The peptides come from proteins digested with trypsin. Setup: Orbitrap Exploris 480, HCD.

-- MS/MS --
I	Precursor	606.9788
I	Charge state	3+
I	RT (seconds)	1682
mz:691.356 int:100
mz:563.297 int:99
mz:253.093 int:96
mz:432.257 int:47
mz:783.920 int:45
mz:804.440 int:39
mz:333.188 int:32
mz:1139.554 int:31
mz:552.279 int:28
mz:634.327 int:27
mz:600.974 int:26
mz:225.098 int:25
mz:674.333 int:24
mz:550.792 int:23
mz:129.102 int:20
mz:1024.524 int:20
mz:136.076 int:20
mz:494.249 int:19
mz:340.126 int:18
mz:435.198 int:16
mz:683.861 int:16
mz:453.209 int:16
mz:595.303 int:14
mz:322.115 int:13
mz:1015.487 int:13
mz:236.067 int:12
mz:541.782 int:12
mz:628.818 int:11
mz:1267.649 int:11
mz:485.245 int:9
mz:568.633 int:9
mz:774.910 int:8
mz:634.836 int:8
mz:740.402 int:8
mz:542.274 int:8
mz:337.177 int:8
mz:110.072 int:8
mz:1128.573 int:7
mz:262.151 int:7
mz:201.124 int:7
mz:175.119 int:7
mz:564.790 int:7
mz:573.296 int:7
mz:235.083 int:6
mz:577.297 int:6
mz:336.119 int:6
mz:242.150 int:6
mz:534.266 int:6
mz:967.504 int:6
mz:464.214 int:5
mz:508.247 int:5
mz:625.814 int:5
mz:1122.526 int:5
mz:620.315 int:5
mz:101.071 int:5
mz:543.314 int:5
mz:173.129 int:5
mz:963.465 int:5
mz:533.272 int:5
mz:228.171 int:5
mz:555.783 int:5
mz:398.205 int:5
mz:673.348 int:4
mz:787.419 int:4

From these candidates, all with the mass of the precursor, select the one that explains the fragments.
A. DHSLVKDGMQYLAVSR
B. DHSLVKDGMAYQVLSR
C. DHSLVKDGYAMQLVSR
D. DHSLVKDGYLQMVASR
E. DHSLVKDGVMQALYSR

The answer is D. In terms of matched b and y ions, the counts are 16 for A, 15 for B, 18 for C, 25 for D and 15 for E.

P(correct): 99%
What each peak is: 175.119 y1, 262.151 y2, 333.188 y3, 432.257 y4, 563.297 y5, 691.356 y6, 804.440 y7, 967.504 y8, 1024.524 y9, 1139.554 y10, 1267.649 y11, 634.327 y11(2+), 683.861 y12(2+), 740.402 y13(2+), 783.920 y14(2+), 568.633 y15(3+), 253.093 b2, 340.126 b3, 453.209 b4, 552.279 b5, 398.205 b7(2+), 1015.487 b9, 508.247 b9(2+), 1128.573 b10, 564.790 b10(2+), 628.818 b11(2+), 673.348 y6-H2O, 674.333 y6-NH3, 337.177 y6-H2O(2+), 787.419 y7-NH3, 1122.526 y10-NH3, 625.814 y11-NH3(2+), 774.910 y14-H2O(2+), 235.083 b2-H2O, 322.115 b3-H2O, 435.198 b4-H2O, 534.266 b5-H2O, 555.783 b10-H2O(2+), 225.098 a2, 600.974 precursor-H2O(3+), 173.129 int(SL-CO), 201.124 int(SL), 228.171 int(VK), 242.150 int(LQ), 336.119 int(DGY), 464.214 int(KDGY), 101.071 imm Q, 110.072 imm H, 136.076 imm Y